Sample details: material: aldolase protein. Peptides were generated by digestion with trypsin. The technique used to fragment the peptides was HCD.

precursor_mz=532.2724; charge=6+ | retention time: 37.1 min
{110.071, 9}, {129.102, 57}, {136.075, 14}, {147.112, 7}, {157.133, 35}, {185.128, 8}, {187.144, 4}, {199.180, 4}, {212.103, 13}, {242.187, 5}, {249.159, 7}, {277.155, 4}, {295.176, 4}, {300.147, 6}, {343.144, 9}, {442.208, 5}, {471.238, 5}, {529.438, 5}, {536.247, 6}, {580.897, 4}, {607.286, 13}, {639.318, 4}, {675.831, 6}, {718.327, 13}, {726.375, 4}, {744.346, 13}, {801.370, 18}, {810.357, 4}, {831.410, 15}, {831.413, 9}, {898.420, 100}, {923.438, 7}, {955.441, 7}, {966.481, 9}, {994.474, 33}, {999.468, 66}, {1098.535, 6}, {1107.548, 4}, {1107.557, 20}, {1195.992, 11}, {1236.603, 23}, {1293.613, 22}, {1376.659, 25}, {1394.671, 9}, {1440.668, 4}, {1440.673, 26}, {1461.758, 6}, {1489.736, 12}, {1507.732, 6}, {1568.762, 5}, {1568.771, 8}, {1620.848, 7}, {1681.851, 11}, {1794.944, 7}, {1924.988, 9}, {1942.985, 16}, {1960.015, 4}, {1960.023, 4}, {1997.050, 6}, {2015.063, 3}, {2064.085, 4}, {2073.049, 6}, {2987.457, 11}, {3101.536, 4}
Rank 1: ALSDH(cam)HIYLEGTLLKPNMVTPGHAC(cam)TQK (25%); or ALSDHH(cam)IYLEGTLLKPNMVTPGHAC(cam)TQK (25%); or (cam)-ALSDHHIYLEGTLLKPNMVTPGHAC(cam)TQK (20%); or ALSD(cam)HHIYLEGTLLKPNMVTPGHAC(cam)TQK (5%); or none of these (25%)
The doubt is over which residue is modified.
Observed mass: 3187.591 Da
Peak labels, assuming the first:
- 110.071: imm H
- 129.102: y1-H2O
- 136.075: imm Y
- 147.112: y1
- 157.133: a2
- 185.128: b2
- 212.103: internal PN
- 242.187: internal LK
- 249.159: internal IY-CO
- 277.155: internal IY
- 300.147: y8+++
- 343.144: internal PNM
- 471.238: internal KPNM
- 529.438: p-NH3^6
- 536.247: y4
- 607.286: y5
- 718.327: b6
- 744.346: y6
- 801.370: y7
- 831.410: b7
- 898.420: y8
- 966.481: a8
- 994.474: b8
- 999.468: y9
- 1098.535: y10
- 1107.557: b9
- 1236.603: b10
- 1293.613: b11
- 1376.659: b12-H2O
- 1394.671: b12
- 1440.673: y13
- 1489.736: b13-H2O
- 1568.771: y14
- 1620.848: b14
- 1681.851: y15
- 1794.944: y16
- 1942.985: b17-NH3
- 1960.023: b17
- 2073.049: b18-H2O
- 2987.457: y26-NH3